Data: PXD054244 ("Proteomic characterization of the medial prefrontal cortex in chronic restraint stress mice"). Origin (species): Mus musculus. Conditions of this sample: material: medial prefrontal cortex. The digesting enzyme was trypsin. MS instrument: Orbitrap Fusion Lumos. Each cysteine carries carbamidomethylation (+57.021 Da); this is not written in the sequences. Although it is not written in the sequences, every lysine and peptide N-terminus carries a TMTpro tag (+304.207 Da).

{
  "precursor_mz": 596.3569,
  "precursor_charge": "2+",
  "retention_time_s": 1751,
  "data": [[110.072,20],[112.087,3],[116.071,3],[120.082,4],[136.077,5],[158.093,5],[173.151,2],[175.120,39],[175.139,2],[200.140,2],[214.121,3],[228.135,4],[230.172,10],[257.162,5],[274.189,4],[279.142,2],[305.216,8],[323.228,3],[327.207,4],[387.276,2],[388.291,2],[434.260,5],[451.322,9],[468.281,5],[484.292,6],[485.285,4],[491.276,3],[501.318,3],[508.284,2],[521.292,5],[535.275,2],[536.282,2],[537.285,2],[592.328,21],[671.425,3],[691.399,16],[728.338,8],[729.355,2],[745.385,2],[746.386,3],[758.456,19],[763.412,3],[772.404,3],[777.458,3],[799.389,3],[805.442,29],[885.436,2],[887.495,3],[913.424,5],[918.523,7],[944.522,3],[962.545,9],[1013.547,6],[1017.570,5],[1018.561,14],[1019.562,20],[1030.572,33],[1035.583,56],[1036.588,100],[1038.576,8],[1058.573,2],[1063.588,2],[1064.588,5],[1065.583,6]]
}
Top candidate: ESAVNLVR
Confidence in the match: confident, 99%
Formula: C45[13C]7H91N13[15N]2O16
Calculated mass: 1190.6944 Da
Precursor error: +4.1 ppm
Backbone bonds with an ion: 7 of 7
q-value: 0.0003
Order not shown by the fragments: none
Fragment matches:
112.087  R-NH3 immonium
158.093  y1-NH3
175.120  y1
257.162  y2-NH3
274.189  y2
305.216  tag ion
327.207  VNL internal
387.276  y3
434.260  b1
484.292  y4-NH3
501.318  y4
521.292  b2
592.328  b3
671.425  y6
691.399  b4
758.456  y7
805.442  b5
918.523  b6